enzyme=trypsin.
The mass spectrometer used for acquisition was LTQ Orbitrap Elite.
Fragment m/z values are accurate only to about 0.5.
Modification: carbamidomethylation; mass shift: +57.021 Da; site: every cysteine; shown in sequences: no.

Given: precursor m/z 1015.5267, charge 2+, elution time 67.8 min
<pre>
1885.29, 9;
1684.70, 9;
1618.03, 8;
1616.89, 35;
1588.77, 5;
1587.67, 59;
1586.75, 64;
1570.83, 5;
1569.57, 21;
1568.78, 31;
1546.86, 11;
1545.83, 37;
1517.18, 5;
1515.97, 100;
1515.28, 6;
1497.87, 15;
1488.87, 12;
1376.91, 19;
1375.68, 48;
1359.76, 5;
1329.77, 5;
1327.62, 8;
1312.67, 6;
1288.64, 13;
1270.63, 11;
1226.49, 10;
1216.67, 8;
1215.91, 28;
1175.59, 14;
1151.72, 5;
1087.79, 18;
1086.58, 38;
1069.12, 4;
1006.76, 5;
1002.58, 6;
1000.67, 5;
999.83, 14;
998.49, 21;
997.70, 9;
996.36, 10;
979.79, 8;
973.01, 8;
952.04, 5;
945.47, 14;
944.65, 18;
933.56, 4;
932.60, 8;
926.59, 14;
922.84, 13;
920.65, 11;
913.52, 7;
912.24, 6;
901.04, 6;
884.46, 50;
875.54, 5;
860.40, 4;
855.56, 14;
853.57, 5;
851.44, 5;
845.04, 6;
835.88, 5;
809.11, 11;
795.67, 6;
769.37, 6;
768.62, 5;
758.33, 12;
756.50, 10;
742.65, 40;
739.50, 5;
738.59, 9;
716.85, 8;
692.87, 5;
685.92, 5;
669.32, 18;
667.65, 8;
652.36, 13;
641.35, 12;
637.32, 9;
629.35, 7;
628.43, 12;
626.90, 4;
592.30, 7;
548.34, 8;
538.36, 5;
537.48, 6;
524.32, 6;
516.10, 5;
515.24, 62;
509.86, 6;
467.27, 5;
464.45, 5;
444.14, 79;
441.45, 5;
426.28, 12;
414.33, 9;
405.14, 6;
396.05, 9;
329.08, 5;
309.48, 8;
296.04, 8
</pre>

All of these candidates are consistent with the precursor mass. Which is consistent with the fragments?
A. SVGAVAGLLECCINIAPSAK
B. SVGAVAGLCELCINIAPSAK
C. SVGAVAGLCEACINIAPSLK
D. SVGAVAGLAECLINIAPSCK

Option C.

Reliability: 99%
Matched peaks: 414.33 [b5], 426.28 [y4-H2O], 444.14 [y4], 467.27 [b6-H2O], 515.24 [y5], 516.10 [y5 isotope], 524.32 [b7-H2O], 628.43 [y6], 637.32 [b8-H2O], 742.65 [y7], 809.11 [y15^2], 855.56 [y8], 922.84 [y18^2], 926.59 [b10-H2O], 944.65 [b10], 945.47 [b10 isotope], 997.70 [y9-H2O or b11-H2O], 1006.76 [precursor-H2O^2], 1086.58 [y10], 1175.59 [b12], 1215.91 [y11], 1270.63 [b13-H2O], 1288.64 [b13], 1375.68 [y12], 1488.87 [y13], 1497.87 [b15-H2O], 1515.97 [b15], 1545.83 [y14], 1546.86 [y14 isotope], 1568.78 [b16-H2O], 1586.75 [b16], 1587.67 [b16 isotope], 1616.89 [y15], 1618.03 [y15 isotope]